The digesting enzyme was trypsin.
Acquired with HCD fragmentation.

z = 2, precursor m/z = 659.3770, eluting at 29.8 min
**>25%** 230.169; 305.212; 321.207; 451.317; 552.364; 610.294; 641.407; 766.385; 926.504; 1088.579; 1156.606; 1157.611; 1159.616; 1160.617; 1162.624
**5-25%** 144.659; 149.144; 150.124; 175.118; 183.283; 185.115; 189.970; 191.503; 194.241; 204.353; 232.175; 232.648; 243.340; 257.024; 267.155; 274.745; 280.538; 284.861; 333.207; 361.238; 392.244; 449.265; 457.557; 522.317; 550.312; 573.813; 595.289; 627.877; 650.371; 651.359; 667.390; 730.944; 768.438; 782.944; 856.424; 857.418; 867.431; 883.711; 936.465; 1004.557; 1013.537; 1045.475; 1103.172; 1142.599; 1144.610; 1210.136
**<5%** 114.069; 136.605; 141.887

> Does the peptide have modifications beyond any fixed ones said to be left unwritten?
Yes, it bears a TMTpro tag on the N-terminus and a TMTpro tag on K7.

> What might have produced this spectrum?
(+304.21)-SGTTDTK(+304.21)
Conf.: 0.99

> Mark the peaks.
- 305.212: tag ion
- 392.244: b1
- 449.265: b2
- 451.317: y1
- 522.317: a3
- 550.312: b3
- 552.364: y2
- 650.371: parent-H2O^2
- 651.359: b4
- 667.390: y3
- 766.385: b5
- 768.438: y4
- 867.431: b6
- 926.504: y6

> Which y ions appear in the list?
y1, y2, y3, y4 and y6.